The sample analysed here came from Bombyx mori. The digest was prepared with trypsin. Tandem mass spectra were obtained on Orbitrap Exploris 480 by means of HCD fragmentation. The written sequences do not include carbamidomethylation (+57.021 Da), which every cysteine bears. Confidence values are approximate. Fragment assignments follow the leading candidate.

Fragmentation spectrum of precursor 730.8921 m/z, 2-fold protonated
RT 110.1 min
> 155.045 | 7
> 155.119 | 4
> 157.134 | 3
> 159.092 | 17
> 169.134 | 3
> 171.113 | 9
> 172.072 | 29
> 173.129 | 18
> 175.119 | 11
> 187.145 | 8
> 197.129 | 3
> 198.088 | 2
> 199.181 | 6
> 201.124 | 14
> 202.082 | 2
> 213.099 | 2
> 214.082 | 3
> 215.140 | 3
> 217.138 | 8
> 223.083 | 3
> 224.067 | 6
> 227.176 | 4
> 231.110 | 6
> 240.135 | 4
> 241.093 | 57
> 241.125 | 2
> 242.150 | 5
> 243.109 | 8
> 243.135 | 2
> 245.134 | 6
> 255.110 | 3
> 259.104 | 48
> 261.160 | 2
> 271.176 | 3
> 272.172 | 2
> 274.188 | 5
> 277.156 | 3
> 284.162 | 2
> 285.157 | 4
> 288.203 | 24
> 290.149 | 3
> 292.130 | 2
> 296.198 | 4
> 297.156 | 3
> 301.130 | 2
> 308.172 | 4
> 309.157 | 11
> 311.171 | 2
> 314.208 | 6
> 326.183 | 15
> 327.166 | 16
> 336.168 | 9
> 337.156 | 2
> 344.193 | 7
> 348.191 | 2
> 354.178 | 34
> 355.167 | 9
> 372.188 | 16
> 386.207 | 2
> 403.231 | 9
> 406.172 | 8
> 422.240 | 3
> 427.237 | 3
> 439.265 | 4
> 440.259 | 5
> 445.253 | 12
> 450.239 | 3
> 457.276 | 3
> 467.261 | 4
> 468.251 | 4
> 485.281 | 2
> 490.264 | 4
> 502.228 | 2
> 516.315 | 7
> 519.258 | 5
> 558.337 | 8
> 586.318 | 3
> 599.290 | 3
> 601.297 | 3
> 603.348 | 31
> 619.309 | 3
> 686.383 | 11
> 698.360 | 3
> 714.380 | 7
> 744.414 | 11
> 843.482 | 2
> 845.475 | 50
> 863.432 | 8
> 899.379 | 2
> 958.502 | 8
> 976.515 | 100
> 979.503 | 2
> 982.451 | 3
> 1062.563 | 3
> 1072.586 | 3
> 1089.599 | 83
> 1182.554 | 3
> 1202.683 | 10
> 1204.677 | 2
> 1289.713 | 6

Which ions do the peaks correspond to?
- y2 +RL, 288.203
- y3 +D, 403.231
- y4 +L, 516.315
- y5 +S, 603.348
- y7 +LE, 845.475
- y8 +M, 976.515
- y9 +I, 1089.599
- y10 +I, 1202.683
- y11 +S, 1289.713
- b2 +GN, 172.072
- b3 +S, 259.104
- b4 +I, 372.188
- y2-NH3, 271.176
- y3-NH3, 386.207
- y5-NH3, 586.318
- y6-H2O, 714.380
- y8-H2O, 958.502
- b2-NH3, 155.045
- b3-H2O, 241.093
- b4-H2O, 354.178
- b5-H2O, 467.261
- b5-NH3, 468.251
- b6-NH3, 599.290
- a3, 231.110
- a4, 344.193
- internal-SI-CO, 173.129
- internal-II-CO, 199.181
- internal-SI, 201.124
- internal-NS, 202.082
- internal-LE-CO, 215.140
- internal-IM-CO, 217.138
- internal-II, 227.176
- internal-LE, 243.135
- internal-IM, 245.134
- internal-SII-H2O, 296.198
- internal-SII, 314.208

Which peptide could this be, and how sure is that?
GNSIIMLESLDRL (secure)